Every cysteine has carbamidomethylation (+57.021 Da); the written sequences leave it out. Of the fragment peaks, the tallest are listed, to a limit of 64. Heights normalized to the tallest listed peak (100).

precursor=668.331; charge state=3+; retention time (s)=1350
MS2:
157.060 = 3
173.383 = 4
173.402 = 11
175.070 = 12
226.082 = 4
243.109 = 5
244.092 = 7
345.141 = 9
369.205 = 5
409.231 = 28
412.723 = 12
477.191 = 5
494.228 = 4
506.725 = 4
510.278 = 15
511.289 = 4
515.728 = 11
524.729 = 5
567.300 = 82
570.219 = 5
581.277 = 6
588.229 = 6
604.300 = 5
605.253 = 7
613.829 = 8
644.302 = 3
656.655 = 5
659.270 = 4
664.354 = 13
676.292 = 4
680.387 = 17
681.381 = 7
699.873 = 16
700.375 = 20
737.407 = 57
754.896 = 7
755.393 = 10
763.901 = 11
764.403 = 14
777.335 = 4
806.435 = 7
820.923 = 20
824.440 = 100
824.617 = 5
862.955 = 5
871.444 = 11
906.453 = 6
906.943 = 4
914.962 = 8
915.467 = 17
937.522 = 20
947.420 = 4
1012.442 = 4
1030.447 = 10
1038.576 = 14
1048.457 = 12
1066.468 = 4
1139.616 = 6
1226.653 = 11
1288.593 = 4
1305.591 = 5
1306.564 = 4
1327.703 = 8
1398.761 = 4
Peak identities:
* 409.231 = y3
* 510.278 = y4
* 567.300 = y5
* 680.387 = y6
* 737.407 = y7
* 369.205 = y7²⁺
* 824.440 = y8
* 412.723 = y8²⁺
* 937.522 = y9
* 1038.576 = y10
* 1139.616 = y11
* 1226.653 = y12
* 613.829 = y12²⁺
* 1327.703 = y13
* 664.354 = y13²⁺
* 699.873 = y14²⁺
* 763.901 = y15²⁺
* 820.923 = y16²⁺
* 871.444 = y17²⁺
* 914.962 = y18²⁺
* 175.070 = b2
* 477.191 = b5
* 605.253 = b6
* 676.292 = b7
* 777.335 = b8
* 1066.468 = b11
* 806.435 = y8-H2O
* 754.896 = y15-H2O²⁺
* 755.393 = y15-NH3²⁺
* 906.453 = y18-NH3²⁺
* 157.060 = b2-H2O
* 244.092 = b3-H2O
* 345.141 = b4-H2O
* 588.229 = b6-NH3
* 659.270 = b7-NH3
* 1048.457 = b11-H2O
* 1305.591 = b14-H2O
* 1306.564 = b14-NH3
* 243.109 = int NQ
* 700.375 = y14²⁺+i
* 764.403 = y15²⁺+i
* 915.467 = y18²⁺+i
Proposed peptides: {"SSSTNQATSTTISGIGTPHR": "99%"}
PTMs: none
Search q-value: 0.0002
Protein: DUF4232 domain-containing protein (FEAC_09000, A0A0D8FWI2)
Protein positions: 43-62
Protein's organism: Ferrimicrobium acidiphilum
Order not shown by the fragments: P18-R20

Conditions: The origin of the sample is Ferrimicrobium acidiphilum DSM 19497. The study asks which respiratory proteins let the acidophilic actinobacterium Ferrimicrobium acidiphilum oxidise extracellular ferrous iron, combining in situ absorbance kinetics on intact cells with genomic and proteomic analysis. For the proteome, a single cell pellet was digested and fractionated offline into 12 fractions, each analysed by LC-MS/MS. Sample conditions: run type: fraction series; strain: DSM 19497; material: cells; fraction: basic reverse phase fraction 07. The peptides come from proteins digested with trypsin. Measured on Orbitrap Fusion (HCD).